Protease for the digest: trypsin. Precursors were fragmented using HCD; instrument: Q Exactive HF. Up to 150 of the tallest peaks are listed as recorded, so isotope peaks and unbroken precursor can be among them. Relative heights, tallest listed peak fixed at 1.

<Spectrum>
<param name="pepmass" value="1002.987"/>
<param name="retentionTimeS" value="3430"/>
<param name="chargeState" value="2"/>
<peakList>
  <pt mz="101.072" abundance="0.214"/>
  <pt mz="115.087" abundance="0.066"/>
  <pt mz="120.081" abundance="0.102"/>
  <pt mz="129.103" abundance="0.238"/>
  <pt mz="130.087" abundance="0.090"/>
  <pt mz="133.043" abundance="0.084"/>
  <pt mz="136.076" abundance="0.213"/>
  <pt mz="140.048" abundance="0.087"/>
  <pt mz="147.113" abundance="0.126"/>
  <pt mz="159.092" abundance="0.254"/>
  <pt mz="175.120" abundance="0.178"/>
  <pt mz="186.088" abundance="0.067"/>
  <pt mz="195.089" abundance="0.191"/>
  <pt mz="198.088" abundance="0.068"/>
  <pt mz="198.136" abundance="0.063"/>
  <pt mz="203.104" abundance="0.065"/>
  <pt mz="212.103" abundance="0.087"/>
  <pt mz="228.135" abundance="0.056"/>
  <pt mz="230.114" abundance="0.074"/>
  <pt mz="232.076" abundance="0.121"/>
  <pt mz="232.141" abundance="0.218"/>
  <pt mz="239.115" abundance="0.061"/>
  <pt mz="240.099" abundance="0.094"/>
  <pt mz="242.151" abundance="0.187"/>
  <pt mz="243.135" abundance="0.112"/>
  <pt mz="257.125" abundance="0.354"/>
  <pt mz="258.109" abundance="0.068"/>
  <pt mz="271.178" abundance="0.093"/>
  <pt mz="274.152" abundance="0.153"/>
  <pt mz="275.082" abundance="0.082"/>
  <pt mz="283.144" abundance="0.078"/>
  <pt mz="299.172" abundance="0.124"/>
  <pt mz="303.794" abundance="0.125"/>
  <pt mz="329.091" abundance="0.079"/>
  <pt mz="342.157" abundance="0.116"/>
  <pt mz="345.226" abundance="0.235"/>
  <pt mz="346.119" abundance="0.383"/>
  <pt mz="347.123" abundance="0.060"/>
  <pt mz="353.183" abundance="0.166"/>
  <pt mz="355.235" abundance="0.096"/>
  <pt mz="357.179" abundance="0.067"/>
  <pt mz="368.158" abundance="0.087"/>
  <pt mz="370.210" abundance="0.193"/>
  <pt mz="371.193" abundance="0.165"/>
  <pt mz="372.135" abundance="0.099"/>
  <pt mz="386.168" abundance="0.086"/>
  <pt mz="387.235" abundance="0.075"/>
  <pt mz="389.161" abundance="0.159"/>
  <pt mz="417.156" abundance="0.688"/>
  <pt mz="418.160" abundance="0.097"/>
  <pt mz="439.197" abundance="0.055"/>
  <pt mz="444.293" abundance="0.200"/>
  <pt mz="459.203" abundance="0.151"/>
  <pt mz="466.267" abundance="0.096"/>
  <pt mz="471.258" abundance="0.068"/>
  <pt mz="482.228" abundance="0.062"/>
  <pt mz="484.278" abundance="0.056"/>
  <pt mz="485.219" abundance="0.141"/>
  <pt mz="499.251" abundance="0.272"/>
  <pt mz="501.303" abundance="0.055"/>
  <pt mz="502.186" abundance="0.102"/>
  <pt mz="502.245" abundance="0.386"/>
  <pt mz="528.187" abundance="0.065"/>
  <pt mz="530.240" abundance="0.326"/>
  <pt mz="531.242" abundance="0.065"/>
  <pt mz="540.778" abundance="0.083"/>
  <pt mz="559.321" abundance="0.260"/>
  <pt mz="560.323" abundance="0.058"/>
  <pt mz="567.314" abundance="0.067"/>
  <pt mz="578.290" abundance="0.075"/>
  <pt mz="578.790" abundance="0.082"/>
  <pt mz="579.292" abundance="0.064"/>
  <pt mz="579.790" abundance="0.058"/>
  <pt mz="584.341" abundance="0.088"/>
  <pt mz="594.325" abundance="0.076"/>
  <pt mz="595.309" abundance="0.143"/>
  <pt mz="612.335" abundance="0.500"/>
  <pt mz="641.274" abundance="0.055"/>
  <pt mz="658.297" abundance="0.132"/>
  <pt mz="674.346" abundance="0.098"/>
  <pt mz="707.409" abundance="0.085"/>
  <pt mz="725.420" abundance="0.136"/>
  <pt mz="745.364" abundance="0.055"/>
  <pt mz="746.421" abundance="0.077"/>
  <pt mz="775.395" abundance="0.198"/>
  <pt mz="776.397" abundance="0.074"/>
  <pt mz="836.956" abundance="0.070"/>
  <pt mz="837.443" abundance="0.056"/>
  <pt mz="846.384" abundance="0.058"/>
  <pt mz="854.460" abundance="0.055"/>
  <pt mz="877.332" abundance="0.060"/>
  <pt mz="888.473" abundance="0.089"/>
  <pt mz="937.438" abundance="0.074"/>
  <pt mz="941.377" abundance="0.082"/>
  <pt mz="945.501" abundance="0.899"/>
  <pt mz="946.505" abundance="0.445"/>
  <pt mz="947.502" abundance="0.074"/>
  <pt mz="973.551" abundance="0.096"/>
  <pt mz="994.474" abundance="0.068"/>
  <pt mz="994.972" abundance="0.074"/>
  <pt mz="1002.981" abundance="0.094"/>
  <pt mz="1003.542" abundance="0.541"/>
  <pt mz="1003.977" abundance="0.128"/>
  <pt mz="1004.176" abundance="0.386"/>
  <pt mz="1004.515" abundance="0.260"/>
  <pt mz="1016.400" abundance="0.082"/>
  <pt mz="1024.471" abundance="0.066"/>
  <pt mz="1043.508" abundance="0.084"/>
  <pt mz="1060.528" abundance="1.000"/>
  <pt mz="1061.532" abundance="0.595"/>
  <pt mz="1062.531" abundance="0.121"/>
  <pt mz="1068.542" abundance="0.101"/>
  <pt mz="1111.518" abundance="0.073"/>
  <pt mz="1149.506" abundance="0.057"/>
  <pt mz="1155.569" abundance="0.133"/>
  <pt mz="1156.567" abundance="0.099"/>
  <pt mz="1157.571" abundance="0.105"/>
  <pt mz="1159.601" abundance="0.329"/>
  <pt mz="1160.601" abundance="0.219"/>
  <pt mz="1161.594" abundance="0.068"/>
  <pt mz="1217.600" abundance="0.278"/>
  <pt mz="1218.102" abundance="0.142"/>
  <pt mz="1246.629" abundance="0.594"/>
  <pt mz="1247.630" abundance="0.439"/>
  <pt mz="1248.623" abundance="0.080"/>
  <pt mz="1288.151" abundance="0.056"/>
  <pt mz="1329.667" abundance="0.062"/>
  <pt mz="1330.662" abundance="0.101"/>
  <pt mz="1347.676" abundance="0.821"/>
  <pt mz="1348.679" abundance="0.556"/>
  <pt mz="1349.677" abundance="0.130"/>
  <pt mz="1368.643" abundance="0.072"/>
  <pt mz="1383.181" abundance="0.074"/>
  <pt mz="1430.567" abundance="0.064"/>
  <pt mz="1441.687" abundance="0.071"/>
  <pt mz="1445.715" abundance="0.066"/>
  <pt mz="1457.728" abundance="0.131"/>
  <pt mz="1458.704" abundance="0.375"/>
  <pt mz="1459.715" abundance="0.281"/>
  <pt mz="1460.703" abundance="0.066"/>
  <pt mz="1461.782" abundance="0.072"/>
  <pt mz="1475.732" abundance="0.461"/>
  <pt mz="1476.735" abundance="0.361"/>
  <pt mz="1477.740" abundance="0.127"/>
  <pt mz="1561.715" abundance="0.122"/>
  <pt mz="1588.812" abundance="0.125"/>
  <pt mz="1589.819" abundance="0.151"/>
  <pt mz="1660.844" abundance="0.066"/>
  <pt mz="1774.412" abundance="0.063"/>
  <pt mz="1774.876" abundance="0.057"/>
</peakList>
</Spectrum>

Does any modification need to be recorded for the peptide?
Yes, record carbamidomethylation on C2 and deamidation on N11.

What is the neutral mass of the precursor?
Neutral mass = 2 × (m/z − 1.00728) = 2003.959 Da.

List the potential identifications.
* AC[+57.0215]GGAIQTSVN[+0.9840]GLTDDVLGR (confident, 99%)

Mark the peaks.
101.072 (immonium Q); 133.043 (immonium C(cam)); 175.120 (y1); 186.088 (int(GGA)); 212.103 (int(QT-H2O)); 230.114 (int(QT)); 232.076 (b2); 232.141 (y2); 242.151 (int(IQ)); 275.082 (int(C[+57.0215]GG)); 299.172 (int(GGAI)); 345.226 (y3); 346.119 (b4); 347.123 (b4 13C); 370.210 (int(GAIQ)); 389.161 (a5); 417.156 (b5); 418.160 (b5 13C); 444.293 (y4); 502.245 (a6); 530.240 (b6); 531.242 (b6 13C); 559.321 (y5); 560.323 (y5 13C); 641.274 (b7-NH3); 658.297 (b7); 674.346 (y6); 775.395 (y7); 776.397 (y7 13C); 846.384 (b9); 888.473 (y8); 945.501 (y9); 946.505 (y9 13C); 947.502 (y9 13C2); 994.474 (prec-NH3++); 994.972 (prec-NH3++ 13C); 1002.981 (prec++); 1043.508 (y10-NH3); 1060.528 (y10); 1061.532 (y10 13C); 1062.531 (y10 13C2); 1159.601 (y11); 1160.601 (y11 13C); 1161.594 (y11 13C2); 1246.629 (y12); 1247.630 (y12 13C); 1248.623 (y12 13C2); 1329.667 (y13-H2O); 1330.662 (y13-NH3); 1347.676 (y13); 1348.679 (y13 13C); 1349.677 (y13 13C2); 1457.728 (y14-H2O); 1458.704 (y14-NH3); 1459.715 (y14-NH3 13C); 1475.732 (y14); 1476.735 (y14 13C); 1477.740 (y14 13C2); 1588.812 (y15); 1589.819 (y15 13C)